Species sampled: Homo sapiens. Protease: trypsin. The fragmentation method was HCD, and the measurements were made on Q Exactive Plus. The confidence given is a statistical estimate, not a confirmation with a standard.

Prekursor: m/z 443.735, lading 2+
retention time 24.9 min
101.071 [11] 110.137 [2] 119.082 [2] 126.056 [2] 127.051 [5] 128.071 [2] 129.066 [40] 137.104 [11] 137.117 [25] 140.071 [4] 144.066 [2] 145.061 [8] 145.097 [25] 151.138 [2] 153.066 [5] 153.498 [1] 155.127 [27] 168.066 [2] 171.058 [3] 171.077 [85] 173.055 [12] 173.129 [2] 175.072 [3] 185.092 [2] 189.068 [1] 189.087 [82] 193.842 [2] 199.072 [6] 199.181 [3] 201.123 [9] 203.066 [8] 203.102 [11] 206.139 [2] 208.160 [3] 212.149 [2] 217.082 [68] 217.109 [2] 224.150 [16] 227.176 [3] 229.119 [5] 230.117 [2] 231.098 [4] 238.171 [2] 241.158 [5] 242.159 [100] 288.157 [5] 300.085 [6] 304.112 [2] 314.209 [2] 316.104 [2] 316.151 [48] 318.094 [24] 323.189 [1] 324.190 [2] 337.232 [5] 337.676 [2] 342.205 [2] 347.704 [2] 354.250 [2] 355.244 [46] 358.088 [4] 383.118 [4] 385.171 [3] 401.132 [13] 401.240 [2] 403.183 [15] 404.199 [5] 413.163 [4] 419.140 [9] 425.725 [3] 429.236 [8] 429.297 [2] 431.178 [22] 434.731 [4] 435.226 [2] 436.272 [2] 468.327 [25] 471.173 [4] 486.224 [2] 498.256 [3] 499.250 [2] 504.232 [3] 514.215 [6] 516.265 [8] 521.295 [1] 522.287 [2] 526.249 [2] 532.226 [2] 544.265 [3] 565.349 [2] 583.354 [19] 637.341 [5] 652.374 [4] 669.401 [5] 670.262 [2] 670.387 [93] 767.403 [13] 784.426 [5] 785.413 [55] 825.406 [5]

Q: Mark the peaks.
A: 242.16 -> y2 | 670.39 -> y6 | 189.09 -> a2 | 217.08 -> b2 | 785.41 -> y7 | 316.15 -> int(SDI) | 355.24 -> y3 | 155.13 -> y1 | 137.12 -> y1-H2O | 468.33 -> y4 | 318.09 -> int(DSD) | 431.18 -> int(DSDI) | 583.35 -> y5 | 224.15 -> y2-H2O | 767.40 -> y7-H2O | 401.13 -> b4-H2O | 419.14 -> b4 | 201.12 -> int(IS) | 429.24 -> int(SDII) | 203.07 -> int(DS) | 300.09 -> int(DSD-H2O) | 514.22 -> b5-H2O | 199.07 -> b2-H2O | 337.23 -> y3-H2O | 229.12 -> int(DI) | 434.73 -> parent-H2O^2 | 652.37 -> y6-H2O | 504.23 -> a5 | 227.18 -> int(II) | 199.18 -> int(II-CO) | 175.07 -> int(DS-CO) | 532.23 -> b5 | 173.13 -> int(IS-CO) | 304.11 -> b3 | 565.35 -> y5-H2O | 314.21 -> int(IIS) | 342.21 -> int(DII)

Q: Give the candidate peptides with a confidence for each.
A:
  TDSDIISK[+8.0142]	secure, 99%

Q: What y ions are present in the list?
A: y1, y2, y3, y4, y5, y6 and y7.

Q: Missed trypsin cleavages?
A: Count: 0.